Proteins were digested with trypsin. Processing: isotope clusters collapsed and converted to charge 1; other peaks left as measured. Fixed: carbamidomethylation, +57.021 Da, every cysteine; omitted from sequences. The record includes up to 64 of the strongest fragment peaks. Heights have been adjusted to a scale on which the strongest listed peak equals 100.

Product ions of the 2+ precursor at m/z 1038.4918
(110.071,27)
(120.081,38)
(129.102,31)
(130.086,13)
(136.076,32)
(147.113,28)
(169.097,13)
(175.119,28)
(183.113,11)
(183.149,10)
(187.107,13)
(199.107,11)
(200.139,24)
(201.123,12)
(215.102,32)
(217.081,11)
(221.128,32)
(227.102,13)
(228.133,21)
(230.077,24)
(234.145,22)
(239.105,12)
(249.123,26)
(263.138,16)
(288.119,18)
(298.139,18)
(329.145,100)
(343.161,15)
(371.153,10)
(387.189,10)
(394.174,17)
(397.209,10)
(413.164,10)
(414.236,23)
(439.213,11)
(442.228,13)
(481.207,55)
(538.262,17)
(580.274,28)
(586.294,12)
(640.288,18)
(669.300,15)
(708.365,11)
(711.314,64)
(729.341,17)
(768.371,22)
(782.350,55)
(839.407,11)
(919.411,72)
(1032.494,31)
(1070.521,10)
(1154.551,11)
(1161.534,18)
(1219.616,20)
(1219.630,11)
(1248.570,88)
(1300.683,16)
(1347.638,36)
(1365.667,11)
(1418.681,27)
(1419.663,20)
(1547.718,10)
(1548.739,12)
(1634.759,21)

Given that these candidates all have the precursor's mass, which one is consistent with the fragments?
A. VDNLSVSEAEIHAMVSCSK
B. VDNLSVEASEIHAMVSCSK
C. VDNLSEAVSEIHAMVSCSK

C, peptide VDNLSEAVSEIHAMVSCSK.

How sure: 99%
Fragment ions:
147.113	y1+
234.145	y2+
394.174	y3+
481.207	y4+
580.274	y5+
711.314	y6+
782.350	y7+
919.411	y8+
1032.494	y9+
1161.534	y10+
1248.570	y11+
1347.638	y12+
1418.681	y13+
1547.718	y14+
1634.759	y15+
215.102	b2+
329.145	b3+
442.228	b4+
729.341	b7+
1365.667	b13+
129.102	y1-H2O+
130.086	y1-NH3+
640.288	b6-H2O+
187.107	a2+
414.236	a4+
183.113	internal LS-H2O
200.139	internal NL-CO
201.123	internal LS
217.081	internal SE
228.133	internal NL
230.077	internal DN
288.119	internal SEA
343.161	internal DNL
387.189	internal SEAV
439.213	internal HAMV
110.071	H immonium